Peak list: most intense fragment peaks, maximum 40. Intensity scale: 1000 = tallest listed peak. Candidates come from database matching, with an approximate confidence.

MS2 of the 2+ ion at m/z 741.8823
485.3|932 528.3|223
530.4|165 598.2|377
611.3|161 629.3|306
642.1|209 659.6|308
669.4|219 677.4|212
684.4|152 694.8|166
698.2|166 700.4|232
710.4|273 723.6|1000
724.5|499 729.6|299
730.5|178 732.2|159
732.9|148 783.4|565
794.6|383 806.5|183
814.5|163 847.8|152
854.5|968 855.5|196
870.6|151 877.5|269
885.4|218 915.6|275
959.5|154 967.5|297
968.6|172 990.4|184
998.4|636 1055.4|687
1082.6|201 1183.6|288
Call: AEVTDIANAIFYR, high, 99%
PTMs: none
Calculated mass: 1481.7514 Da
Ion assignments:
485.3|932(y3) 528.3|223(none)
530.4|165(none) 598.2|377(y4)
611.3|161(b6-H2O) 629.3|306(b6)
642.1|209(y11^2) 659.6|308(none)
669.4|219(y5) 677.4|212(none)
684.4|152(none) 694.8|166(none)
698.2|166(none) 700.4|232(b7)
710.4|273(none) 723.6|1000(none)
724.5|499(none) 729.6|299(none)
730.5|178(none) 732.2|159(none)
732.9|148(p-H2O^2) 783.4|565(y6)
794.6|383(none) 806.5|183(none)
814.5|163(b8) 847.8|152(none)
854.5|968(y7) 855.5|196(y7 isotope)
870.6|151(none) 877.5|269(none)
885.4|218(b9) 915.6|275(none)
959.5|154(none) 967.5|297(y8)
968.6|172(y8 isotope) 990.4|184(none)
998.4|636(b10) 1055.4|687(none)
1082.6|201(y9) 1183.6|288(y10)

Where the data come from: Enzymatic digestion was performed using trypsin. Mass spectrometer: LTQ Orbitrap Velos. Fragmentation method: CID. Fragments were measured at unit resolution, so match them within 0.5 m/z.